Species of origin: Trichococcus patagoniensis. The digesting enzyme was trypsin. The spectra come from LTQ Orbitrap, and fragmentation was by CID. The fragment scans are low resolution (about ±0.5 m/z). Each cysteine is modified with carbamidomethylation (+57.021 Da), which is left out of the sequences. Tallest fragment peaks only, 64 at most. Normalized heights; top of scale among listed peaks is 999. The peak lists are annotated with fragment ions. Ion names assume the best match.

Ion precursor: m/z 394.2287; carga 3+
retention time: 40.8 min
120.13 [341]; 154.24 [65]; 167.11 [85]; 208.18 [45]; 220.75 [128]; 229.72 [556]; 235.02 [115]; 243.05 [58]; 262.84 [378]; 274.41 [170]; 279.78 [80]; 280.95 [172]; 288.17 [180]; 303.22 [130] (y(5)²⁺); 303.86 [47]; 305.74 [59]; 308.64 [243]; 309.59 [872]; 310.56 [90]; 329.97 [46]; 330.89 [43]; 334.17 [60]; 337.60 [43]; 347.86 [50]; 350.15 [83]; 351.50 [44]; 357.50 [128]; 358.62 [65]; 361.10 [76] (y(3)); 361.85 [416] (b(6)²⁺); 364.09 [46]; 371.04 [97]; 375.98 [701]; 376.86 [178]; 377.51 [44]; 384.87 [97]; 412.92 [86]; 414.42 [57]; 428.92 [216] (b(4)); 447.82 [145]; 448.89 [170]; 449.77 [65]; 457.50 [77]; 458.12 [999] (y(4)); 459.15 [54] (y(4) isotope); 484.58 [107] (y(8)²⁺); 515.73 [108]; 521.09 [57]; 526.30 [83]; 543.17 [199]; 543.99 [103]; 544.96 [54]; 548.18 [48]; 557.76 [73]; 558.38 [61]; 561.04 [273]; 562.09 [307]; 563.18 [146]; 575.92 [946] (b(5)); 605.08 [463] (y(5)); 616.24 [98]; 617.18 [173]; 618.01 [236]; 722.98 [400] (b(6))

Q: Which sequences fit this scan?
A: VIDTFFPITK
Reliability: fairly confident

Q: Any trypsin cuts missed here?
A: Missed cleavages: none.

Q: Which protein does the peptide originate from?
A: V-type ATP synthase alpha chain (atpA, A0A2T5IRF4), residues 215 to 224.